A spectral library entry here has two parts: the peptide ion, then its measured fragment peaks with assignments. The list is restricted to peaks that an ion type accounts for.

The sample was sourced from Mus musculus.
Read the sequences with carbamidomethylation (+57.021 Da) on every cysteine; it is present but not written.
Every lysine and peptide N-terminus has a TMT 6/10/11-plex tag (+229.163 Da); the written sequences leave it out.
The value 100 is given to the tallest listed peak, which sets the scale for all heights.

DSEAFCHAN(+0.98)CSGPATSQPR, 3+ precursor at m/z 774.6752
```text
m/z:110.072 | int:100 | ion:immonium H
m/z:120.081 | int:27 | ion:immonium F
m/z:133.044 | int:27 | ion:immonium C(cam)
m/z:175.120 | int:6 | ion:y(1)
m/z:181.109 | int:6 | ion:int HA-CO
m/z:209.104 | int:8 | ion:int HA
m/z:230.171 | int:9 | ion:intact tag
m/z:255.146 | int:21 | ion:y(2)-NH3
m/z:270.102 | int:5 | ion:int CH-CO
m/z:272.172 | int:16 | ion:y(2)
m/z:298.098 | int:8 | ion:int CH
m/z:324.131 | int:6 | ion:int HAN(+0.98)
m/z:345.198 | int:12 | ion:b(1)
m/z:432.230 | int:8 | ion:b(2)
m/z:484.162 | int:5 | ion:int CHAN(+0.98)
m/z:487.263 | int:8 | ion:y(4)
m/z:533.278 | int:13 | ion:a(3)
m/z:538.738 | int:5 | ion:b(7)^2+
m/z:561.273 | int:49 | ion:b(3)
m/z:588.312 | int:6 | ion:y(5)
m/z:604.315 | int:15 | ion:a(4)
m/z:631.771 | int:13 | ion:b(9)^2+
m/z:632.310 | int:89 | ion:b(4)
m/z:659.350 | int:5 | ion:y(6)
m/z:751.385 | int:26 | ion:a(5)
m/z:756.402 | int:15 | ion:y(7)
m/z:779.379 | int:67 | ion:b(5)
m/z:796.404 | int:8 | ion:y(8)-NH3
m/z:813.423 | int:19 | ion:y(8)
m/z:900.456 | int:17 | ion:y(9)
m/z:911.415 | int:33 | ion:a(6)
m/z:939.410 | int:44 | ion:b(6)
m/z:1060.487 | int:30 | ion:y(10)
m/z:1175.514 | int:25 | ion:y(11)
m/z:1246.551 | int:21 | ion:y(12)
```
ID confidence: 0.99

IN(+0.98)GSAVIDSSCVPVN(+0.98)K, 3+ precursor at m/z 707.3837
```text
m/z:133.043 | int:27 | ion:immonium C(cam)
m/z:229.119 | int:10 | ion:int ID
m/z:230.171 | int:50 | ion:intact tag
m/z:248.071 | int:11 | ion:int SC
m/z:344.216 | int:11 | ion:y(4)^2+
m/z:376.276 | int:64 | ion:y(1)
m/z:458.282 | int:16 | ion:b(2)
m/z:491.304 | int:39 | ion:y(2)
m/z:590.372 | int:22 | ion:y(3)
m/z:602.336 | int:21 | ion:b(4)
m/z:645.377 | int:11 | ion:a(5)
m/z:673.373 | int:91 | ion:b(5)
m/z:687.426 | int:93 | ion:y(4)
m/z:744.447 | int:10 | ion:a(6)
m/z:772.442 | int:100 | ion:b(6)
m/z:885.526 | int:19 | ion:b(7)
m/z:1000.554 | int:24 | ion:b(8)
```
ID confidence: 0.99

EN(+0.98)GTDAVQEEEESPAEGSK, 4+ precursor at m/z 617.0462
```text
m/z:141.103 | int:8 | ion:int PA-CO
m/z:169.098 | int:11 | ion:int PA
m/z:230.171 | int:16 | ion:intact tag
m/z:231.098 | int:4 | ion:int EE-CO
m/z:240.099 | int:6 | ion:int QE-H2O
m/z:241.083 | int:27 | ion:int EE-H2O
m/z:258.109 | int:8 | ion:int QE
m/z:259.093 | int:15 | ion:int EE
m/z:298.140 | int:6 | ion:int PAE
m/z:359.214 | int:5 | ion:b(1)
m/z:369.141 | int:5 | ion:int QEE-H2O
m/z:376.277 | int:25 | ion:y(1)
m/z:387.152 | int:4 | ion:int QEE
m/z:409.235 | int:5 | ion:y(6)^2+
m/z:463.309 | int:18 | ion:y(2)
m/z:474.241 | int:14 | ion:b(2)
m/z:520.331 | int:56 | ion:y(3)
m/z:531.263 | int:6 | ion:b(3)
m/z:614.300 | int:6 | ion:b(4)-H2O
m/z:631.363 | int:11 | ion:y(4)-H2O
m/z:632.311 | int:7 | ion:b(4)
m/z:649.374 | int:26 | ion:y(4)
m/z:720.411 | int:15 | ion:y(5)
m/z:747.338 | int:100 | ion:b(5)
m/z:790.381 | int:5 | ion:a(6)
m/z:817.464 | int:19 | ion:y(6)
m/z:818.375 | int:69 | ion:b(6)
m/z:889.448 | int:6 | ion:a(7)
m/z:904.497 | int:5 | ion:y(7)
m/z:917.444 | int:26 | ion:b(7)
m/z:1045.503 | int:7 | ion:b(8)
```
ID confidence: 0.99